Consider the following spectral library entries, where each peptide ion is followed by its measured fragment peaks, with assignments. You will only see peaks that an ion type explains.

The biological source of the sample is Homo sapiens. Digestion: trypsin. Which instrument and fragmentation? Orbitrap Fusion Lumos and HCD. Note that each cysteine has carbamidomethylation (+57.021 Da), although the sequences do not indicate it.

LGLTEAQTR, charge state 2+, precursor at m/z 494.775
875.457 (60) y8
818.436 (17) y7
705.352 (100) y6
604.305 (54) y5
475.262 (39) y4
429.227 (12) y8-H2O(2+)
404.226 (7) y3
353.181 (6) y6(2+)
284.197 (7) b3
215.139 (98) int(LT)
187.144 (7) int(LT-CO)
175.119 (13) y1
171.113 (17) b2
143.118 (8) a2
Match probability: 99%